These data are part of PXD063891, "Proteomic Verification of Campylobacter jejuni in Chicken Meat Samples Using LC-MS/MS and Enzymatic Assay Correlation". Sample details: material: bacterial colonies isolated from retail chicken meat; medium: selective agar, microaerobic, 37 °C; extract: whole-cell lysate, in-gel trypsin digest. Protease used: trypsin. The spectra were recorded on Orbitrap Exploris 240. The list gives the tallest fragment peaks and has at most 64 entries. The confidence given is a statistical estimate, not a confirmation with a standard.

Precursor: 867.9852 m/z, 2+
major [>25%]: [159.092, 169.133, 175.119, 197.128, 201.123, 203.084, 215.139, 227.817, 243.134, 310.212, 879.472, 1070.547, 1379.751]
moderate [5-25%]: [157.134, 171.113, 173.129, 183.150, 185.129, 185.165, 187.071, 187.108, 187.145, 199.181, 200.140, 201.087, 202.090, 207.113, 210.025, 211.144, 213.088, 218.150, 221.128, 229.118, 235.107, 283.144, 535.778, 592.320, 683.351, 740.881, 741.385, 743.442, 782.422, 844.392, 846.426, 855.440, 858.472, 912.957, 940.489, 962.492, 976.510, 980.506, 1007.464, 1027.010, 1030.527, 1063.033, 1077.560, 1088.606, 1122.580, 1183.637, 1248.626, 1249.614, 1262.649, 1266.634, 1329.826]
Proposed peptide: ELIPVLPDDNELLVR
ID confidence: 99%
Modifications: none; Precursor mass error: -0.3 ppm; Matched intensity: 28%; Cleavages seen: 7 of 14; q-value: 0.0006; Observed mass: 1733.956 Da
Ions assigned: 175.12 (y1), 215.14 (a2), 243.13 (b2), 310.21 (int(IPV)), 535.78 (y9^2+), 592.32 (y10^2+), 743.44 (y6), 858.47 (y7), 1070.55 (y9), 1183.64 (y10), 1379.75 (y12)